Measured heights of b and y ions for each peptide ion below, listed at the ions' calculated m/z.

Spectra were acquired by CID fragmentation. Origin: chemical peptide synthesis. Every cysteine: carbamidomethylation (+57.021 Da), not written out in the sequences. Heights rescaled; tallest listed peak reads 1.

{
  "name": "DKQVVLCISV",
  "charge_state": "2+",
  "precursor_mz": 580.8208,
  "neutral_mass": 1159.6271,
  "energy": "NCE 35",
  "peaks": {"205.118": [0.09, "y2"],"244.129": [0.02, "b2"],"318.202": [0.05, "y3"],"342.208": [0.01, "b6++"],"372.188": [0.01, "b3"],"422.223": [0.01, "b7++"],"471.256": [0.20, "b4"],"478.233": [0.79, "y4"],"522.281": [0.35, "b9++"],"523.307": [0.21, "y9++"],"570.325": [0.63, "b5"],"591.317": [0.41, "y5"],"683.409": [1.00, "b6"],"690.385": [0.29, "y6"],"789.454": [0.02, "y7"],"843.439": [0.09, "b7"],"917.512": [0.04, "y8"],"956.523": [0.25, "b8"],"1043.555": [0.05, "b9"],"1045.607": [0.01, "y9"]}
}

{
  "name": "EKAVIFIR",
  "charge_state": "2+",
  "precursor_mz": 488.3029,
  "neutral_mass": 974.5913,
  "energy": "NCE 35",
  "peaks": {"175.119": [0.07, "y1"],"258.145": [0.08, "b2"],"271.171": [0.01, "b5++"],"288.203": [0.09, "y2"],"324.216": [0.01, "y5++"],"329.182": [0.14, "b3"],"401.247": [0.01, "b7++"],"423.782": [0.30, "y7++"],"428.250": [0.10, "b4"],"435.271": [0.50, "y3"],"541.334": [0.05, "b5"],"548.355": [0.72, "y4"],"647.424": [0.28, "y5"],"688.403": [0.03, "b6"],"718.461": [1.00, "y6"],"801.487": [0.05, "b7"],"846.556": [0.05, "y7"]}
}

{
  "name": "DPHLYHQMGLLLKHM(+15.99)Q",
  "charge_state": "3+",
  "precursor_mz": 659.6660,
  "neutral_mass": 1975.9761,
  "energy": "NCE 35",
  "peaks": {"213.087": [0.02, "b2"],"216.089": [0.01, "y3++"],"232.119": [0.01, "b4++"],"280.136": [0.01, "y4++"],"294.112": [0.09, "y2"],"336.679": [0.02, "y5++"],"350.146": [0.05, "b3"],"382.180": [0.02, "b6++"],"393.221": [0.05, "y6++"],"431.171": [0.14, "y3"],"446.209": [0.07, "b7++"],"449.763": [0.04, "y7++"],"463.230": [0.03, "b4"],"478.273": [0.04, "y8++"],"511.729": [0.06, "b8++"],"540.240": [0.21, "b9++"],"559.266": [0.23, "y4"],"596.782": [0.30, "b10++"],"626.293": [0.08, "b5"],"653.324": [0.03, "b11++"],"672.350": [0.26, "y5"],"676.352": [0.16, "y11++"],"709.866": [0.13, "b12++"],"757.884": [0.74, "y12++"],"763.352": [0.09, "b6"],"773.914": [0.09, "b13++"],"785.434": [0.25, "y6"],"814.426": [1.00, "y13++"],"842.443": [0.11, "b14++"],"882.955": [0.22, "y14++"],"891.411": [0.06, "b7"],"898.518": [0.09, "y7"],"915.961": [0.49, "b15++"],"931.482": [0.02, "y15++"],"955.539": [0.13, "y8"],"1022.451": [0.02, "b8"],"1079.473": [0.02, "b9"],"1086.580": [0.05, "y9"],"1192.557": [0.02, "b10"],"1214.638": [0.01, "y10"],"1305.641": [0.01, "b11"],"1418.725": [0.01, "b12"]}
}

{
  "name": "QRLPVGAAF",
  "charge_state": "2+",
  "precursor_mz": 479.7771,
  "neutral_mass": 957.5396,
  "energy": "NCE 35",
  "peaks": {"166.086": [0.25, "y1"],"237.123": [0.25, "y2"],"248.156": [0.01, "b4++"],"285.167": [0.04, "b2"],"297.690": [0.01, "b5++"],"308.160": [0.01, "y3"],"326.200": [0.01, "b6++"],"361.719": [0.24, "b7++"],"365.182": [0.06, "y4"],"397.238": [1.00, "b8++"],"398.251": [0.32, "b3"],"464.250": [0.01, "y5"],"495.304": [0.01, "b4"],"561.303": [0.07, "y6"],"594.372": [0.13, "b5"],"651.394": [0.03, "b6"],"674.387": [0.05, "y7"],"722.431": [0.35, "b7"],"793.468": [0.32, "b8"],"830.488": [0.01, "y8"]}
}

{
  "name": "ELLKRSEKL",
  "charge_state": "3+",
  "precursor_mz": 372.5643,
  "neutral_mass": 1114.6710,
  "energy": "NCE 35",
  "peaks": {"130.602": [0.01, "y2++"],"132.102": [0.05, "y1"],"238.639": [0.01, "y4++"],"242.660": [0.01, "b4++"],"243.134": [0.02, "b2"],"260.197": [0.03, "y2"],"320.711": [0.01, "b5++"],"364.227": [0.01, "b6++"],"380.737": [0.23, "y6++"],"389.239": [0.01, "y3"],"428.748": [0.17, "b7++"],"437.279": [0.31, "y7++"],"476.271": [0.04, "y4"],"484.313": [1.00, "b4"],"492.795": [0.57, "b8++"],"632.373": [0.01, "y5"],"640.414": [0.01, "b5"],"727.446": [0.01, "b6"],"760.468": [0.01, "y6"],"856.489": [0.03, "b7"]}
}

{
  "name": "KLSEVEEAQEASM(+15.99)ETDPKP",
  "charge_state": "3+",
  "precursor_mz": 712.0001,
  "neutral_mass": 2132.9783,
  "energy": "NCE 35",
  "peaks": {"242.186": [0.01, "b2"],"244.166": [0.01, "y2"],"279.150": [0.01, "y5++"],"279.168": [0.01, "b5++"],"329.218": [0.01, "b3"],"341.218": [0.19, "y3"],"408.211": [0.01, "b7++"],"417.189": [0.01, "y7++"],"443.729": [0.01, "b8++"],"456.245": [0.13, "y4"],"458.261": [0.01, "b4"],"460.705": [0.01, "y8++"],"496.224": [0.02, "y9++"],"507.759": [0.02, "b9++"],"557.293": [0.06, "y5"],"557.329": [0.06, "b5"],"560.745": [0.02, "y10++"],"572.280": [0.05, "b10++"],"607.799": [0.06, "b11++"],"624.774": [0.02, "y11++"],"651.315": [0.04, "b12++"],"660.293": [0.04, "y12++"],"686.336": [0.06, "y6"],"686.372": [0.06, "b6"],"724.814": [0.02, "y13++"],"724.832": [0.02, "b13++"],"789.335": [0.05, "y14++"],"789.354": [0.05, "b14++"],"815.415": [0.02, "b7"],"833.371": [0.03, "y7"],"838.870": [0.01, "y15++"],"839.877": [0.35, "b15++"],"886.452": [0.04, "b8"],"897.391": [0.69, "b16++"],"920.403": [0.07, "y8"],"945.917": [0.03, "b17++"],"946.907": [0.04, "y17++"],"991.440": [0.04, "y9"],"1003.449": [0.02, "y18++"],"1009.965": [1.00, "b18++"],"1014.510": [0.03, "b9"],"1120.483": [0.02, "y10"],"1143.553": [0.01, "b10"],"1214.590": [0.02, "b11"],"1248.541": [0.01, "y11"],"1301.622": [0.01, "b12"],"1319.578": [0.01, "y12"],"1448.621": [0.01, "y13"],"1448.657": [0.01, "b13"],"1577.664": [0.01, "y14"],"1577.700": [0.01, "b14"],"1678.748": [0.01, "b15"],"1793.775": [0.01, "b16"]}
}

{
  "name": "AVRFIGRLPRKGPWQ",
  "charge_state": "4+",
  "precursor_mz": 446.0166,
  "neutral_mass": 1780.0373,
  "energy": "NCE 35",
  "peaks": {"147.076": [0.03, "y1"],"164.111": [0.01, "b3++"],"171.113": [0.01, "b2"],"237.645": [0.01, "b4++"],"257.814": [0.01, "y6+++"],"290.164": [0.01, "y7+++"],"305.196": [0.01, "b8+++"],"327.214": [0.01, "b3"],"333.156": [0.01, "y2"],"337.547": [0.01, "b9+++"],"386.217": [0.01, "y6++"],"389.580": [0.01, "b10+++"],"398.900": [0.01, "y10+++"],"400.748": [0.02, "b7++"],"432.279": [0.02, "b11+++"],"434.743": [0.14, "y7++"],"436.595": [0.01, "y11+++"],"451.286": [0.01, "b12+++"],"457.290": [0.01, "b8++"],"474.282": [0.01, "b4"],"483.637": [0.02, "b13+++"],"485.617": [0.01, "y12+++"],"487.230": [0.01, "y4"],"491.285": [0.01, "y8++"],"545.663": [1.00, "b14+++"],"583.867": [0.01, "b10++"],"587.366": [0.01, "b5"],"597.846": [0.01, "y10++"],"615.325": [0.01, "y5"],"644.388": [0.01, "b6"],"647.915": [0.01, "b11++"],"654.388": [0.01, "y11++"],"676.425": [0.01, "b12++"],"724.952": [0.01, "b13++"],"727.923": [0.01, "y12++"],"800.489": [0.01, "b7"],"805.973": [0.01, "y13++"]}
}

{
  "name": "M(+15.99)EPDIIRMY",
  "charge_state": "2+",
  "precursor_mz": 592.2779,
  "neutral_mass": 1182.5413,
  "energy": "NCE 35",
  "peaks": {"182.081": [0.04, "y1"],"277.085": [0.22, "b2"],"313.122": [0.05, "y2"],"348.199": [0.01, "y5++"],"374.138": [0.01, "b3"],"436.221": [0.05, "b7++"],"454.239": [0.22, "y7++"],"469.223": [0.22, "y3"],"489.165": [0.04, "b4"],"501.741": [0.29, "b8++"],"582.307": [0.20, "y4"],"602.249": [0.04, "b5"],"695.391": [0.06, "y5"],"715.333": [0.16, "b6"],"810.418": [0.02, "y6"],"871.434": [0.08, "b7"],"907.471": [1.00, "y7"],"1002.475": [0.05, "b8"],"1036.513": [0.01, "y8"]}
}

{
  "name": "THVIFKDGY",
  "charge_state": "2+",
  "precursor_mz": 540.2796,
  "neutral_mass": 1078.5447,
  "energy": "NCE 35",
  "peaks": {"182.081": [0.12, "y1"],"226.137": [0.01, "b4++"],"239.103": [0.73, "y2"],"239.114": [0.73, "b2"],"315.150": [0.01, "y5++"],"338.182": [0.59, "b3"],"354.130": [0.09, "y3"],"363.719": [0.01, "b6++"],"421.226": [0.20, "y7++"],"421.232": [0.20, "b7++"],"449.743": [0.24, "b8++"],"451.266": [0.21, "b4"],"482.225": [0.13, "y4"],"489.756": [0.20, "y8++"],"598.335": [0.12, "b5"],"629.293": [0.26, "y5"],"726.430": [0.11, "b6"],"742.377": [0.60, "y6"],"841.445": [1.00, "y7"],"841.457": [1.00, "b7"],"898.478": [0.08, "b8"]}
}